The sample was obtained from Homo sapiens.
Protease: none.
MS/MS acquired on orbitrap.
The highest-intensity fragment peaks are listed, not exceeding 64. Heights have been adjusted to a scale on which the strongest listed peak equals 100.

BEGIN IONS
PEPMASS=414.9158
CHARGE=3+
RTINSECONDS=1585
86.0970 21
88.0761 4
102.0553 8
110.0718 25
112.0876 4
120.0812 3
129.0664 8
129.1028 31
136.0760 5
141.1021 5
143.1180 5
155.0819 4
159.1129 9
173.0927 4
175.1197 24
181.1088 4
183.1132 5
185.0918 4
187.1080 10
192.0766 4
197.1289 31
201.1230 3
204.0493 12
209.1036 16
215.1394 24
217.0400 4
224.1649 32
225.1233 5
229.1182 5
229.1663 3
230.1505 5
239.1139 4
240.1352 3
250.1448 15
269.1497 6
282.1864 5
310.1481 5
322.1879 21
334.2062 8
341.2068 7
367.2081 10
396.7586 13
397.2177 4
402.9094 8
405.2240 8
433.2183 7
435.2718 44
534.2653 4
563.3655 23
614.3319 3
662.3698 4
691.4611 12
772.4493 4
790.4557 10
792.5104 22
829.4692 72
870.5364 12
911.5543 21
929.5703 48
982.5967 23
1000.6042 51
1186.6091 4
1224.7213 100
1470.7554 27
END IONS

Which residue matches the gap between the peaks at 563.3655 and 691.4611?
The spacing comes out at 128.0956. That corresponds to lysine (K), residue mass 128.0950.

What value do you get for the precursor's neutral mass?
Computed: 1241.726 Da. Method: (m/z − 1.00728) × 3.

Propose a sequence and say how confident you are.
EIAHTKKLFR (confidence 99%)

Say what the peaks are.
Imm-L/I = 86.0970; a1 = 102.0553; Imm-H = 110.0718; Imm-R-NH3 = 112.0876; Imm-F = 120.0812; y1 = 175.1197; internal-AH-CO = 181.1088; internal-AH = 209.1036; a2 = 215.1394; b2-H2O = 225.1233; internal-TK = 230.1505; internal-HT = 239.1139; y4 2+ = 282.1864; y2 = 322.1879; y8 3+ = 334.2062; internal-HTK = 367.2081; y6 2+ = 396.7586; b4-H2O = 433.2183; y3 = 435.2718; b5-H2O = 534.2653; y4 = 563.3655; b6-H2O = 662.3698; y5 = 691.4611; b7-H2O = 790.4557; y6 = 792.5104; y7-H2O = 911.5543; y7 = 929.5703; y8-H2O = 982.5967; y8 = 1000.6042